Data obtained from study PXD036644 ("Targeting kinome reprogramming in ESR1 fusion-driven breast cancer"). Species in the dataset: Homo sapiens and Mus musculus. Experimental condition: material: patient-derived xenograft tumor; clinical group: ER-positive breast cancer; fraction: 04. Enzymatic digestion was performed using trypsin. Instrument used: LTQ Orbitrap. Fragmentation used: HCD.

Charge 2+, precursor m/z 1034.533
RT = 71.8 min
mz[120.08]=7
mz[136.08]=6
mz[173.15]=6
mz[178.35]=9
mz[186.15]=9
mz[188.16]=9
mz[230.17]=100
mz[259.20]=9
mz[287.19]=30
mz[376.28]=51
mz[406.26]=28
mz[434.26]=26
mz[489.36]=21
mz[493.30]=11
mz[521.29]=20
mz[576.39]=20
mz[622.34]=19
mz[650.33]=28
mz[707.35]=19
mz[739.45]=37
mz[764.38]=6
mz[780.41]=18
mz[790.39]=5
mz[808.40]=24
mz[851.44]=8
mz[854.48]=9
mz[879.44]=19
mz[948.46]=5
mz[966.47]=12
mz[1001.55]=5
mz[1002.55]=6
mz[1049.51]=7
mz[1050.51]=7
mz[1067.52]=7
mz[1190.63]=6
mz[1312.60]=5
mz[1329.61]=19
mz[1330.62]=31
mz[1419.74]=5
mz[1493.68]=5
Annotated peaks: 120.08 is Imm-F, 136.08 is Imm-Y, 230.17 is whole tag, 259.20 is a_1, 287.19 is b_1, 376.28 is y_1, 406.26 is a_2, 434.26 is b_2, 489.36 is y_2, 493.30 is a_3, 521.29 is b_3, 576.39 is y_3, 622.34 is a_4, 650.33 is b_4, 707.35 is b_5, 739.45 is y_4, 780.41 is a_6, 790.39 is b_6-H2O, 808.40 is b_6, 851.44 is a_7, 854.48 is y_5, 879.44 is b_7, 948.46 is b_8-H2O, 966.47 is b_8, 1001.55 is y_6, 1002.55 is y_6 13C, 1049.51 is b_9-H2O, 1050.51 is b_9-H2O 13C, 1067.52 is b_9, 1329.61 is b_11
Proposed peptide: [TMT6plex]-GFSEGTASTFDYSLK[TMT6plex]
Estimated probability: 0.99
Other candidates: n/a
Modifications: a TMT 6/10/11-plex tag on the N-terminus and a TMT 6/10/11-plex tag on K15; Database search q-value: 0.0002; Protein match: Intermembrane lipid transfer protein VPS13C (VPS13C, Q709C8); Protein's organism: Homo sapiens